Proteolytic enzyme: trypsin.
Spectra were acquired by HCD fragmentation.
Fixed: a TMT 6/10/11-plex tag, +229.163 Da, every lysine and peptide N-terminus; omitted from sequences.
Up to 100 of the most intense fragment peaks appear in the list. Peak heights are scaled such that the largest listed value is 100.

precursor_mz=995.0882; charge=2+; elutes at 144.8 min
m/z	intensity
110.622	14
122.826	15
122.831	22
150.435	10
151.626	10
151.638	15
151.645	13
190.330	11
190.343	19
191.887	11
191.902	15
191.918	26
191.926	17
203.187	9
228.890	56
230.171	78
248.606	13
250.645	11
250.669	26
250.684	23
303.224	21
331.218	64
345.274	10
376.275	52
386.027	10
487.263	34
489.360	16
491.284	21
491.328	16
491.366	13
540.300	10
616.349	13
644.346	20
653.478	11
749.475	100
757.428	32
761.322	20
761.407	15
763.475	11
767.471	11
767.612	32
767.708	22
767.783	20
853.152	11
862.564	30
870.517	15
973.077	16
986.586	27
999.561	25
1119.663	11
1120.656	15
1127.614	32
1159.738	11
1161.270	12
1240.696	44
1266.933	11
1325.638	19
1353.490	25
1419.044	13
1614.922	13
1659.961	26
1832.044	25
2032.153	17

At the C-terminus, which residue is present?
It is lysine (K).

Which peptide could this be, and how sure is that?
TPSELLEQLPYIK (99%)

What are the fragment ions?
749.475 -> y(4) | 230.171 -> cleaved tag | 331.218 -> b(1) | 376.275 -> y(1) | 1240.696 -> b(9) | 1127.614 -> b(8) | 757.428 -> b(5) | 862.564 -> y(5) | 999.561 -> b(7) | 303.224 -> a(1) | 644.346 -> b(4) | 489.360 -> y(2) | 870.517 -> b(6) | 616.349 -> a(4) | 1119.663 -> y(7) | 540.300 -> internal PSELL

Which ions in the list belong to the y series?
y1, y2, y4, y5 and y7.